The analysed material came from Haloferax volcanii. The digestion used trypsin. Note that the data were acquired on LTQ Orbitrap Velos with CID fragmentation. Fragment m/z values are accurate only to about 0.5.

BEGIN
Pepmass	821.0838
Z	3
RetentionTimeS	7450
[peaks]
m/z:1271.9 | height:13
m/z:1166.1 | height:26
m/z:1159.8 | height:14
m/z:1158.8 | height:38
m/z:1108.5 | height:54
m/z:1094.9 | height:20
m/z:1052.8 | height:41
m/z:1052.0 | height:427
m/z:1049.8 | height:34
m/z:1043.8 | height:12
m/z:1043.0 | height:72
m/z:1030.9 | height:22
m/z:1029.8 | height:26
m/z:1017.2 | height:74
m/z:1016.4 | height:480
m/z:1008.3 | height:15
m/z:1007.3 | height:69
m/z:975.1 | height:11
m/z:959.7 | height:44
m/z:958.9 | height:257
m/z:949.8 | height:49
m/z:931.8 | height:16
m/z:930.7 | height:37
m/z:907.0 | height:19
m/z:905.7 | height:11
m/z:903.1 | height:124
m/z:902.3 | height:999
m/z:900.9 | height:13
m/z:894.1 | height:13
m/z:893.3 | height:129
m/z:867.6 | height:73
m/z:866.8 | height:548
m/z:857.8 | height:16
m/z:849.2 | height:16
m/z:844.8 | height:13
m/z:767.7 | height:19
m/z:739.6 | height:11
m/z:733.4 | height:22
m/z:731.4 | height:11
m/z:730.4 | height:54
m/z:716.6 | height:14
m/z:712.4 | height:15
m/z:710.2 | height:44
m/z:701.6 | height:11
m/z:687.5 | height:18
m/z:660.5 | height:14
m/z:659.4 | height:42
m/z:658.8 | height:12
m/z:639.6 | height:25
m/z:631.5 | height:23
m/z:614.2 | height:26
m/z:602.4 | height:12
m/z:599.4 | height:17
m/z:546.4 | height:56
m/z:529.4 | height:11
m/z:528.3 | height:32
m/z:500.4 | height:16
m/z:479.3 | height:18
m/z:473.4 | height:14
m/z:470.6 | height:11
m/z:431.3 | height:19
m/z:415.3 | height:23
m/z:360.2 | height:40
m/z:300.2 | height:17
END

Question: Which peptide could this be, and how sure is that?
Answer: MDIADIATPDFIEVDVNERLGK
Estimated probability: 0.99
Other possibilities: nothing close

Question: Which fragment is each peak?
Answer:
1029.8 → y9
1158.8 → y10
710.2 → y12(2+)
866.8 → y15(2+)
902.3 → y16(2+)
958.9 → y17(2+)
639.6 → y17(3+)
1016.4 → y18(2+)
1052.0 → y19(2+)
1108.5 → y20(2+)
360.2 → b3
546.4 → b5
659.4 → b6
730.4 → b7
893.3 → y16-H2O(2+)
528.3 → b5-H2O
631.5 → a6
529.4 → b5-H2O M+1
660.5 → b6 M+1
731.4 → b7 M+1
1159.8 → y10 M+1

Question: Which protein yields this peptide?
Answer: CBS domain-containing protein (FQA18_03875, A0A558GDP7), residues 1 to 22 (not unique: other genes encoding it, 1).

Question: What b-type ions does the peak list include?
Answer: b3, b5, b6 and b7.

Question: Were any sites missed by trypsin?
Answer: Missed cleavages: 1; C-terminal to R19.